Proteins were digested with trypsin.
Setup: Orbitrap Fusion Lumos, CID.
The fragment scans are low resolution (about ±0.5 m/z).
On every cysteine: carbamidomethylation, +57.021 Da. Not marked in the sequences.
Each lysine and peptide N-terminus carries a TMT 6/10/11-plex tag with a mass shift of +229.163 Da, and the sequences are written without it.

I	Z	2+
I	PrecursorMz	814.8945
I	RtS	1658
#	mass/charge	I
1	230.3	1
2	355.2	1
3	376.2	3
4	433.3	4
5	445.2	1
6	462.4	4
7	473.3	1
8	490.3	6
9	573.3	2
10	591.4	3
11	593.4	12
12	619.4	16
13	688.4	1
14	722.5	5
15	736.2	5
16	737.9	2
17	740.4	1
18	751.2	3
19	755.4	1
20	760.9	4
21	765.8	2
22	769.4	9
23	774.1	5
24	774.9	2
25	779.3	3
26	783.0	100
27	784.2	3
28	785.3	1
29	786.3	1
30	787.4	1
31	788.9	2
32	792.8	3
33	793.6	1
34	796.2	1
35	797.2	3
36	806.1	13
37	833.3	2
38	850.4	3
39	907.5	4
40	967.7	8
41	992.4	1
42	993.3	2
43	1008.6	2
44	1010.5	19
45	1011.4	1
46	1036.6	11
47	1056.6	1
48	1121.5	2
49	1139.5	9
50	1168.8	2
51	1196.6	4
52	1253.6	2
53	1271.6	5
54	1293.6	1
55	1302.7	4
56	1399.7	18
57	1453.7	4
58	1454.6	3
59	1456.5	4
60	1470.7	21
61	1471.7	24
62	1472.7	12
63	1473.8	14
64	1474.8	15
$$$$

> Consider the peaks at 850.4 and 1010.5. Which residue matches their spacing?
Difference 160.1, in line with cysteine (C) with carbamidomethylation (residue mass 160.0).

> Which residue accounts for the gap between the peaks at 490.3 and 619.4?
Gap of 129.1 observed, consistent with residue mass 129.0 for glutamate (E).

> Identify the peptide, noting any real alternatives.
PYECQECGK, 0.99

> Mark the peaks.
376.2 = y1, 433.3 = y2, 593.4 = y3, 722.5 = y4, 850.4 = y5, 1010.5 = y6, 1139.5 = y7, 1302.7 = y8, 490.3 = b2, 619.4 = b3, 779.3 = b4, 907.5 = b5, 1036.6 = b6, 1196.6 = b7, 1253.6 = b8, 462.4 = a2, 591.4 = a3, 1008.6 = a6, 806.1 = precursor-H2O^2+, 1011.4 = y6 isotope

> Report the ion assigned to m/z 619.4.
It is b3 at m/z 619.4: the first 3 residues (PYE), charge 1+.

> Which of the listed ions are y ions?
y1, y2, y3, y4, y5, y6, y7 and y8.